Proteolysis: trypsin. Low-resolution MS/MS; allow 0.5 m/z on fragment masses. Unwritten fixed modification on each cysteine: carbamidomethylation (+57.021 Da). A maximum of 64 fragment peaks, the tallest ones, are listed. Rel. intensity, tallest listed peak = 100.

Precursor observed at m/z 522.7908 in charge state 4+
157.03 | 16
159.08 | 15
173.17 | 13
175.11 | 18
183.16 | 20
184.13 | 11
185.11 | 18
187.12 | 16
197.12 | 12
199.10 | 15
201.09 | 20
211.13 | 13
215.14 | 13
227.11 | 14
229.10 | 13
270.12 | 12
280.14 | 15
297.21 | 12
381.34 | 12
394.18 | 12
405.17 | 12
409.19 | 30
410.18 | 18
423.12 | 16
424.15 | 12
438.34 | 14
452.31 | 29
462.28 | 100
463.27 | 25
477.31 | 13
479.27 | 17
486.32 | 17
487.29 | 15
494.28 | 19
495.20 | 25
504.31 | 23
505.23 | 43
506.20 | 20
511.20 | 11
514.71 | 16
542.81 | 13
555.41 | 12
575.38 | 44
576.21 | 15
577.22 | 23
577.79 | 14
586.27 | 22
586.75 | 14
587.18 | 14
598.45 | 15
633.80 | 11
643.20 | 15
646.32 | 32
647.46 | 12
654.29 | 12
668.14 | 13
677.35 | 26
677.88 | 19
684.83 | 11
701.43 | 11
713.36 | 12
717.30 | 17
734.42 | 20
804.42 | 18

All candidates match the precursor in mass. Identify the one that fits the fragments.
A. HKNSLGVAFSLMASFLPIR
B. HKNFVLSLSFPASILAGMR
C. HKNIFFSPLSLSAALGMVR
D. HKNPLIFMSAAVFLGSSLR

C
The number of matched b and y ions is 6 for A, 8 for B, 13 for C and 7 for D.

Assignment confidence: confident
Identified fragments: 175.11: y_1 | 405.17: y_3 | 462.28: y_4 | 575.38: y_5 | 646.32: y_6 | 717.30: y_7 | 804.42: y_8 | 486.32: b_8++ | 542.81: b_9++ | 586.27: b_10++ | 505.23: b_14+++ | 463.27: y_4 isotope | 576.21: y_5 isotope | 647.46: y_6 isotope